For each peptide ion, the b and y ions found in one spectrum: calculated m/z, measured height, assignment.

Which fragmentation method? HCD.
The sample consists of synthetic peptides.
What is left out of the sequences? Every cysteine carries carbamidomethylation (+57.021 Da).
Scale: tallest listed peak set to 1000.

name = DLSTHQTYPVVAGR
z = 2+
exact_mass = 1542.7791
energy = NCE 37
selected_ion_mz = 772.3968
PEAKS
m/z 175.119 I 160 <y1>
m/z 229.118 I 160 <b2>
m/z 232.140 I 70 <y2>
m/z 303.178 I 150 <y3>
m/z 316.150 I 60 <b3>
m/z 402.246 I 130 <y4>
m/z 501.314 I 40 <y5>
m/z 554.257 I 110 <b5>
m/z 564.301 I 110 <y10++>
m/z 598.367 I 690 <y6>
m/z 682.315 I 80 <b6>
m/z 761.430 I 380 <y7>
m/z 783.363 I 30 <b7>
m/z 862.478 I 1000 <y8>
m/z 946.427 I 50 <b8>
m/z 990.537 I 900 <y9>
m/z 1127.596 I 270 <y10>
m/z 1228.643 I 100 <y11>
m/z 1315.675 I 50 <y12>

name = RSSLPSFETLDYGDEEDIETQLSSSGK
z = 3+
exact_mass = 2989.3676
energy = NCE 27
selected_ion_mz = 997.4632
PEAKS
m/z 147.113 I 90 <y1>
m/z 204.134 I 130 <y2>
m/z 291.166 I 200 <y3>
m/z 331.172 I 40 <b3>
m/z 378.198 I 330 <y4>
m/z 444.257 I 810 <b4>
m/z 452.730 I 70 <b8++>
m/z 465.230 I 650 <y5>
m/z 503.254 I 170 <b9++>
m/z 578.314 I 350 <y6>
m/z 617.309 I 120 <b11++>
m/z 628.341 I 160 <b6>
m/z 698.841 I 60 <b12++>
m/z 706.373 I 230 <y7>
m/z 727.352 I 60 <b13++>
m/z 775.410 I 260 <b7>
m/z 784.865 I 70 <b14++>
m/z 807.421 I 630 <y8>
m/z 849.386 I 80 <b15++>
m/z 879.389 I 140 <y16++>
m/z 904.452 I 460 <b8>
m/z 913.908 I 50 <b16++>
m/z 936.463 I 1000 <y9>
m/z 971.421 I 190 <b17++>
m/z 1005.500 I 310 <b9>
m/z 1027.963 I 50 <b18++>
m/z 1049.547 I 280 <y10>
m/z 1092.484 I 60 <b19++>
m/z 1118.584 I 400 <b10>
m/z 1143.008 I 80 <b20++>
m/z 1164.574 I 470 <y11>
m/z 1207.037 I 70 <b21++>
m/z 1233.611 I 730 <b11>
m/z 1263.580 I 100 <b22++>
m/z 1274.067 I 120 <y23++>
m/z 1293.617 I 310 <y12>
m/z 1396.674 I 280 <b12>
m/z 1422.659 I 150 <y13>
m/z 1453.696 I 150 <b13>
m/z 1537.686 I 110 <y14>
m/z 1568.723 I 90 <b14>
m/z 1594.708 I 300 <y15>
m/z 1757.771 I 100 <y16>
m/z 1872.798 I 80 <y17>
m/z 1941.835 I 40 <b17>

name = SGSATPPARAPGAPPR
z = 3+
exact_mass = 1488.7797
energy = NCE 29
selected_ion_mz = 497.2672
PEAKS
m/z 145.061 I 40 <b2>
m/z 232.093 I 40 <b3>
m/z 303.130 I 10 <b4>
m/z 369.224 I 10 <y3>
m/z 404.178 I 20 <b5>
m/z 495.286 I 170 <y10++>
m/z 497.283 I 30 <y5>
m/z 543.812 I 1000 <y11++>
m/z 594.336 I 250 <y6>
m/z 629.854 I 100 <y13++>
m/z 665.373 I 10 <y7>
m/z 673.370 I 70 <y14++>
m/z 701.881 I 20 <y15++>

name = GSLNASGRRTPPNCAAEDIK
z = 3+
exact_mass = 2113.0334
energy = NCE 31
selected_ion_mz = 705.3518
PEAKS
m/z 147.113 I 120 <y1>
m/z 260.197 I 230 <y2>
m/z 375.224 I 10 <y3>
m/z 770.376 I 20 <b15++>
m/z 805.894 I 30 <b16++>
m/z 870.416 I 60 <b17++>
m/z 927.929 I 1000 <b18++>
m/z 984.471 I 80 <b19++>

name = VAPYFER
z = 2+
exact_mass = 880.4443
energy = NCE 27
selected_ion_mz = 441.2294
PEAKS
m/z 171.113 I 100 <b2>
m/z 175.119 I 30 <y1>
m/z 304.162 I 10 <y2>
m/z 356.177 I 1000 <y5++>
m/z 391.695 I 30 <y6++>
m/z 451.230 I 170 <y3>
m/z 614.293 I 170 <y4>
m/z 711.346 I 280 <y5>
m/z 782.383 I 20 <y6>

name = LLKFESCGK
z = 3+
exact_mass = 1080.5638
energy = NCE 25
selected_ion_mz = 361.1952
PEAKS
m/z 147.113 I 20 <y1>
m/z 204.134 I 60 <y2>
m/z 227.175 I 30 <b2>
m/z 364.165 I 80 <y3>
m/z 428.205 I 630 <y7++>
m/z 451.197 I 230 <y4>
m/z 484.747 I 610 <y8++>
m/z 580.240 I 190 <y5>
m/z 727.308 I 1000 <y6>
m/z 855.403 I 50 <y7>

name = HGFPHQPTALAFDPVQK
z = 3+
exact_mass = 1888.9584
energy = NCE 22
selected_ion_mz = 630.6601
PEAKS
m/z 275.171 I 56 <y2>
m/z 352.667 I 1000 <b6++>
m/z 451.717 I 167 <b8++>
m/z 471.293 I 611 <y4>
m/z 487.236 I 278 <b9++>
m/z 543.778 I 389 <b10++>
m/z 576.268 I 222 <b5>
m/z 579.296 I 389 <b11++>
m/z 586.320 I 56 <y5>
m/z 593.827 I 611 <y11++>
m/z 652.830 I 56 <b12++>
m/z 657.856 I 56 <y12++>
m/z 704.326 I 389 <b6>
m/z 710.344 I 611 <b13++>
m/z 733.388 I 222 <y6>
m/z 804.425 I 222 <y7>
m/z 808.404 I 56 <b15++>
m/z 917.509 I 111 <y8>
m/z 988.546 I 56 <y9>
m/z 1186.647 I 278 <y11>

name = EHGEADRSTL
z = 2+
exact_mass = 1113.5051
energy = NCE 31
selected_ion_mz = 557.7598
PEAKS
m/z 132.102 I 20 <y1>
m/z 267.109 I 330 <b2>
m/z 324.130 I 50 <b3>
m/z 476.283 I 60 <y4>
m/z 492.212 I 60 <b9++>
m/z 493.239 I 340 <y9++>
m/z 591.310 I 50 <y5>
m/z 662.347 I 200 <y6>
m/z 791.389 I 110 <y7>
m/z 848.411 I 1000 <y8>